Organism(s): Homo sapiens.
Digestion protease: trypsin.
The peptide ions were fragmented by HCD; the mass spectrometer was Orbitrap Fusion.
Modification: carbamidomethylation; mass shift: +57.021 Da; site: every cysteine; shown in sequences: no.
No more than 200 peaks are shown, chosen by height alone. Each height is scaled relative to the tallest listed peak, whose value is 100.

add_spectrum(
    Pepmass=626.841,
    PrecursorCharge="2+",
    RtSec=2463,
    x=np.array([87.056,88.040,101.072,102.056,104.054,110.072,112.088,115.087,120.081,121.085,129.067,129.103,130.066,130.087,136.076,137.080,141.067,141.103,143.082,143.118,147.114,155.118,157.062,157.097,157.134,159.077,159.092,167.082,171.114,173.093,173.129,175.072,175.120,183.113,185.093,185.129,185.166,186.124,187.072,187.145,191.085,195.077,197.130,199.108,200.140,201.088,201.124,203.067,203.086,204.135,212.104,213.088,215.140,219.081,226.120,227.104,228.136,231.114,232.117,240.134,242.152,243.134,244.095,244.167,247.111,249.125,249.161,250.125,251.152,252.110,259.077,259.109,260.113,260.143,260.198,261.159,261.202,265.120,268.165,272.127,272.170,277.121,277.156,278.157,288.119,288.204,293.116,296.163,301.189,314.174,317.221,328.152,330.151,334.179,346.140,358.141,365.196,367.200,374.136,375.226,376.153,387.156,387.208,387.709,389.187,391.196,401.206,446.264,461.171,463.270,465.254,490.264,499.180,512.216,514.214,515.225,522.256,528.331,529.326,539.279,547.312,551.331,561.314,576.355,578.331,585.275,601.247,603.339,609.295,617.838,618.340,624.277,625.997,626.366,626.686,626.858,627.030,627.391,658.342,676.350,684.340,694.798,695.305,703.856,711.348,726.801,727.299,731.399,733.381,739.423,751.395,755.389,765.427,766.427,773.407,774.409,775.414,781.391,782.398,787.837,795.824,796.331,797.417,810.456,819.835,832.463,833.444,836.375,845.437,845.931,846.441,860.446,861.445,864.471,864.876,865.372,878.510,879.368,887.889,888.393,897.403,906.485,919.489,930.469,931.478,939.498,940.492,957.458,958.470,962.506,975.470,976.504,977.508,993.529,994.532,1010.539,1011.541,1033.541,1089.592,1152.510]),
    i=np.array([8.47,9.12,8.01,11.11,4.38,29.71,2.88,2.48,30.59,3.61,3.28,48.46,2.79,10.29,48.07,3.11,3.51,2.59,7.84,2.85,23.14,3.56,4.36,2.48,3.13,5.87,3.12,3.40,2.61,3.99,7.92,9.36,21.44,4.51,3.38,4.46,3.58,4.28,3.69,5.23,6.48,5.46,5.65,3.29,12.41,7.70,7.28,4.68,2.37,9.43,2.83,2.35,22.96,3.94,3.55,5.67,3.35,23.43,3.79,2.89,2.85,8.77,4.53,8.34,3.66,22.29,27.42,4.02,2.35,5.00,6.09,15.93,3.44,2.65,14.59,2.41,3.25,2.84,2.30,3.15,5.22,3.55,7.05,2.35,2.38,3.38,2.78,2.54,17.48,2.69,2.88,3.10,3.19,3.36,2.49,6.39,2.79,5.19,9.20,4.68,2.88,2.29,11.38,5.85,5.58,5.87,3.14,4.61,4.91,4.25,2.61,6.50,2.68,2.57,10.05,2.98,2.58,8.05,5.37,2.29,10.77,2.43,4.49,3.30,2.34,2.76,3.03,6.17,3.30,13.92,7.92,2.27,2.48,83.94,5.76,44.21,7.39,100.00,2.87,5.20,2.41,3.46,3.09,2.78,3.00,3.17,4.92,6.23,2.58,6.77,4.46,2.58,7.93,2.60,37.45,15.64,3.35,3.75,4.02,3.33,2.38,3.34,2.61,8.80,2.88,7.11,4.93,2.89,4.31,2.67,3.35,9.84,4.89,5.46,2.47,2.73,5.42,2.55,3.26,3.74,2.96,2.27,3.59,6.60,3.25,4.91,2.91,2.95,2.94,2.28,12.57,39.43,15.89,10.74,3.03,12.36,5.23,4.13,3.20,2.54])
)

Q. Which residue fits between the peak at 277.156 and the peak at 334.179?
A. Gap 57.023: glycine (G), residue mass 57.021.

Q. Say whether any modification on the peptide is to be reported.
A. No, there is none to report.

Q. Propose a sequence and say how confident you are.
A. YLGSTQLVSER
Probability correct: 90%

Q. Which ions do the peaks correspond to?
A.
- Imm-Q, 101.072
- Imm-E, 102.056
- Imm-R-NH3, 112.088
- Imm-Y, 136.076
- Imm-Y isotope, 137.080
- y1, 175.120
- a2, 249.161
- b2, 277.156
- b2 isotope, 278.157
- b3, 334.179
- y3, 391.196
- y4, 490.264
- b5, 522.256
- y7, 832.463
- b8-NH3, 845.437
- b8-NH3 isotope, 846.441
- y8, 919.489
- y9, 976.504
- y9 isotope, 977.508
- y10, 1089.592

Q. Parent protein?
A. Amyloid-beta A4 precursor protein-binding family A member 3 (APBA3, O96018), residues 225 to 235.

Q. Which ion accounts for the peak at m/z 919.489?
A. That's y8 at m/z 919.489, in other words the last 8 residues (STQLVSER), charge 1+.